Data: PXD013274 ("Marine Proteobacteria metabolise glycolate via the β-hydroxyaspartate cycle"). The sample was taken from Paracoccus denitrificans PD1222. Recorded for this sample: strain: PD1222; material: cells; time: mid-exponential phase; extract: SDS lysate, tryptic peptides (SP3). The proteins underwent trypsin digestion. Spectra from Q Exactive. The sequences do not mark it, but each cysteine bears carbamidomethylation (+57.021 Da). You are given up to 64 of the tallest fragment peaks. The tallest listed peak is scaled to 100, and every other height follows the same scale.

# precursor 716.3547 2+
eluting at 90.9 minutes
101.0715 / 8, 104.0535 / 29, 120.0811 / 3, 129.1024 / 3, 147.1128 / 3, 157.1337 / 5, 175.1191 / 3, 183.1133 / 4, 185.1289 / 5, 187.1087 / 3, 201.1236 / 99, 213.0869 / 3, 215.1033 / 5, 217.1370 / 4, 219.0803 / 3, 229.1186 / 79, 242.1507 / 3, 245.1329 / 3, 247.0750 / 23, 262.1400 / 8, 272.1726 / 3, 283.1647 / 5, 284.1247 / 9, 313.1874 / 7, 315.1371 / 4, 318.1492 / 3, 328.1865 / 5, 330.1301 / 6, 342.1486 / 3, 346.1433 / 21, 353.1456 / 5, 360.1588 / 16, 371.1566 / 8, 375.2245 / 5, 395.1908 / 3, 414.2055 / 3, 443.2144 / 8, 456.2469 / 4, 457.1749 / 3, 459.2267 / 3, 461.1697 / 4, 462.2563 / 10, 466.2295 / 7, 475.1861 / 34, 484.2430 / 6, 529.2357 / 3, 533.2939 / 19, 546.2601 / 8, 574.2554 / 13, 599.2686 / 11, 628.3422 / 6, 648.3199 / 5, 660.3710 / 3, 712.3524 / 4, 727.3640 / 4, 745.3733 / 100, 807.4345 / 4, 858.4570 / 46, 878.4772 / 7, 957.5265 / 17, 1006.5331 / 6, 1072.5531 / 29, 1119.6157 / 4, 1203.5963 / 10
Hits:
  DLMDVLPDASIDK (prob. 0.99)
Mods: none
Chemical formula: C61H102N14O23S
Calculated monoisotopic mass: 1430.6963 Da
Share of listed intensity explained: 83%
Cleavages seen: 11 of 12
Source protein: tRNA (guanine-N(7)-)-methyltransferase (trmB, A1B475)
Protein positions: 123-135
Precursor neutral mass: 1430.695 Da
Fragment matches:
- 147.1128: y1
- 262.1400: y2
- 375.2245: y3
- 462.2563: y4
- 533.2939: y5
- 648.3199: y6
- 745.3733: y7
- 858.4570: y8
- 957.5265: y9
- 1072.5531: y10
- 1203.5963: y11
- 229.1186: b2
- 360.1588: b3
- 475.1861: b4
- 574.2554: b5
- 129.1024: y1-H2O
- 727.3640: y7-H2O
- 342.1486: b3-H2O
- 457.1749: b4-H2O
- 201.1236: a2
- 546.2601: a5
- 187.1087: internal DV-CO
- 213.0869: internal PD
- 215.1033: internal DV
- 217.1370: internal LM-CO
- 219.0803: internal MD-CO
- 245.1329: internal LM
- 247.0750: internal MD
- 284.1247: internal PDA
- 328.1865: internal DVL
- 346.1433: internal MDV
- 371.1566: internal PDAS
- 459.2267: internal LMDV
- 484.2430: internal PDASI
- 599.2686: internal PDASID
- 104.0535: Imm-M